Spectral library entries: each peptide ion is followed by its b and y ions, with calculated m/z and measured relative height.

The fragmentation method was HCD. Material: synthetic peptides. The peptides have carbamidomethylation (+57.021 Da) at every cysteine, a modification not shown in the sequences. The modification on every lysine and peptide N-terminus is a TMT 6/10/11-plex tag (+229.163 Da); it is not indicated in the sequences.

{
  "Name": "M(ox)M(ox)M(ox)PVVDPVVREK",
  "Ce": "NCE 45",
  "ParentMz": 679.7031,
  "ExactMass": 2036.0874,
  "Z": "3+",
  "ms2": [[376.2757,9.00,"y1"],[377.2056,4.00,"b1"],[380.7476,2.00,"y4^2+"],[430.2818,1.00,"y5^2+"],[478.8082,100.00,"y6^2+"],[505.3183,10.00,"y2"],[524.2410,1.00,"b2"],[536.3217,1.00,"y7^2+"],[661.4194,1.00,"y3"],[683.9164,4.00,"y10^2+"],[760.4879,1.00,"y4"],[956.6090,15.00,"y6"],[1071.6360,2.00,"y7"],[1170.7043,1.00,"y8"],[1366.8256,1.00,"y10"]]
}

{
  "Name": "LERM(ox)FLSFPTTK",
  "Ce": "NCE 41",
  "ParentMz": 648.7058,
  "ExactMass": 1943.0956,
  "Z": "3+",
  "ms2": [[314.7026,25.00,"b3^2+"],[338.2156,27.00,"y4^2+"],[343.2543,13.00,"b1"],[376.2757,52.00,"y1"],[388.2203,3.00,"b4^2+"],[411.7498,3.00,"y5^2+"],[461.7545,2.00,"b5^2+"],[472.2969,45.00,"b2"],[477.3234,60.99,"y2"],[518.2966,10.00,"b6^2+"],[561.8126,4.00,"b7^2+"],[578.3711,52.98,"y3"],[628.3979,5.00,"b3"],[635.3468,2.00,"b8^2+"],[675.4238,100.00,"y4"],[683.8732,1.00,"b9^2+"],[822.4922,10.00,"y5"],[909.5243,8.00,"y6"],[1022.6083,3.00,"y7"],[1169.6768,2.00,"y8"]]
}

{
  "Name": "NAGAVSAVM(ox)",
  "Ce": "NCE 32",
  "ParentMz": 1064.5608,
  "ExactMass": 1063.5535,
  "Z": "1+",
  "ms2": [[166.0532,4.00,"y1"],[265.1216,3.00,"y2"],[344.2131,27.00,"b1"],[415.2502,25.00,"b2"],[423.1908,2.00,"y4"],[472.2717,23.00,"b3"],[543.3088,100.00,"b4"],[642.3773,99.02,"b5"],[729.4092,75.98,"b6"],[800.4464,91.02,"b7"],[899.5148,77.00,"b8"]]
}

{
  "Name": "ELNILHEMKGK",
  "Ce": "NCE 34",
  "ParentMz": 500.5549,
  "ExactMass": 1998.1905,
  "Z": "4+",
  "ms2": [[359.2128,9.00,"b1"],[376.2757,3.00,"y1"],[395.7812,10.00,"y3^2+"],[396.5706,26.00,"y6^3+"],[433.2972,9.00,"y2"],[461.3014,45.00,"y4^2+"],[472.2969,16.00,"b2"],[475.2870,6.00,"b6^2+"],[525.8228,79.00,"y5^2+"],[539.8083,5.00,"b7^2+"],[586.3398,95.02,"b3"],[594.3522,100.00,"y6^2+"],[650.8942,18.99,"y7^2+"],[699.4238,56.98,"b4"],[707.4362,1.00,"y8^2+"],[764.4577,5.00,"y9^2+"],[812.5079,28.00,"b5"],[921.5956,2.00,"y4"],[1050.6382,2.00,"y5"]]
}

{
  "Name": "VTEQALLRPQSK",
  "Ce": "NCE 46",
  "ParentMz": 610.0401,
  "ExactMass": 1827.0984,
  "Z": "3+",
  "ms2": [[329.2386,48.00,"b1"],[344.7132,6.00,"y4^2+"],[376.2757,25.00,"y1"],[422.7637,3.00,"y5^2+"],[430.2863,25.00,"b2"],[463.3078,50.00,"y2"],[479.3058,2.00,"y6^2+"],[535.8478,2.00,"y7^2+"],[559.3289,52.98,"b3"],[570.8505,5.00,"b8^2+"],[571.3664,5.00,"y8^2+"],[591.3663,22.00,"y3"],[635.3956,9.00,"y9^2+"],[683.4062,2.00,"b10^2+"],[687.3875,79.00,"b4"],[688.4191,100.00,"y4"],[699.9169,4.00,"y10^2+"],[750.4408,10.00,"y11^2+"],[758.4246,75.98,"b5"],[844.5202,4.00,"y5"],[871.5087,24.00,"b6"],[957.6043,4.00,"y6"],[984.5927,9.00,"b7"],[1070.6884,2.00,"y7"],[1141.7255,3.00,"y8"],[1398.8267,2.00,"y10"]]
}

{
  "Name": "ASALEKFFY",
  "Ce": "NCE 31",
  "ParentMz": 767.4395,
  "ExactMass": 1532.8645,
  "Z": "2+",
  "ms2": [[301.2073,31.01,"b1"],[329.1496,2.00,"y2"],[388.2393,17.00,"b2"],[459.2765,21.00,"b3"],[529.8342,47.00,"b6^2+"],[572.3605,20.00,"b4"],[603.3683,85.01,"b7^2+"],[676.9026,100.00,"b8^2+"],[701.4031,28.00,"b5"],[833.4759,18.99,"y4"],[962.5185,11.00,"y5"],[1058.6610,1.00,"b6"],[1075.6025,9.00,"y6"],[1146.6396,9.00,"y7"],[1233.6716,21.00,"y8"]]
}

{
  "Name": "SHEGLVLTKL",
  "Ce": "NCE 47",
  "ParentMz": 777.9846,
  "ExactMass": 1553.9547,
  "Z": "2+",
  "ms2": [[317.2022,93.02,"b1"],[454.2611,71.00,"b2"],[489.3598,37.99,"y2"],[583.3038,54.00,"b3"],[590.4075,46.00,"y3"],[640.3252,100.00,"b4"],[703.4915,28.00,"y4"],[753.4092,93.99,"b5"],[802.5599,15.00,"y5"],[852.4777,36.01,"b6"],[965.5618,9.00,"b7"],[972.6655,9.00,"y7"]]
}